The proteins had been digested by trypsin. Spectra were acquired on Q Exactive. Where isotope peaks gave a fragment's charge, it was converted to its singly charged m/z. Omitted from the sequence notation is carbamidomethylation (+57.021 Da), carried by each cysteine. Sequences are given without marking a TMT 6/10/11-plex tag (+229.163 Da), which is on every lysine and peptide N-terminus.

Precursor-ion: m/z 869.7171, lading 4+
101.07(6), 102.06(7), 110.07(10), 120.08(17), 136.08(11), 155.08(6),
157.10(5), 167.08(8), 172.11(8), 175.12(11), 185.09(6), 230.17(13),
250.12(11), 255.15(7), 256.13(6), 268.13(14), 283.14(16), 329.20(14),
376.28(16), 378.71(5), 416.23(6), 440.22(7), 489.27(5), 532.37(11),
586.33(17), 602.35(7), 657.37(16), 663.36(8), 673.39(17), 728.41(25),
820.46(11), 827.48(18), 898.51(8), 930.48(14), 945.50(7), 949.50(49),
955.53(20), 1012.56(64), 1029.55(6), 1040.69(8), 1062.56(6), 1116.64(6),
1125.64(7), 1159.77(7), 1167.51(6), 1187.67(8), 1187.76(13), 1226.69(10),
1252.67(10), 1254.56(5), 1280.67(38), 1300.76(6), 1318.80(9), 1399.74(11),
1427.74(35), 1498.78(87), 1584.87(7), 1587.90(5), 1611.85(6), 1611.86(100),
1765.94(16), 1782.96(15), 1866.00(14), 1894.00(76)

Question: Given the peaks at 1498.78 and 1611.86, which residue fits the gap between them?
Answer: The step is 113.08; leucine or isoleucine (L/I) has residue mass 113.08 and matches it.

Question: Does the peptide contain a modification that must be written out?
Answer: No, nothing to report.

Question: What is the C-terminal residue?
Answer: Arginine (R)

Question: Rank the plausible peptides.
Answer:
1) QMLAFEPPHFALPGQPSTATLGGAVAAGLSGPR, probability 0.99

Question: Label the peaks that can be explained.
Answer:
101.07	imm. Q
102.06	imm. E
110.07	imm. H
120.08	imm. F
155.08	internal PG
157.10	internal PS-CO
167.08	internal PS-H2O
175.12	y1
185.09	internal PS
230.17	intact tag
255.15	y2-NH3
283.14	internal PGQ
329.20	y3
416.23	y4
489.27	b2
586.33	y6
602.35	b3
657.37	y7
663.36	internal PPHFAL
673.39	b4
728.41	y8
820.46	b5
827.48	y9
898.51	y10
949.50	b6
955.53	y11
1012.56	y12
1125.64	y13
1226.69	y14
1252.67	a9
1280.67	b9
1399.74	a10
1427.74	b10
1498.78	b11
1611.86	b12
1765.94	b14
1866.00	a15
1894.00	b15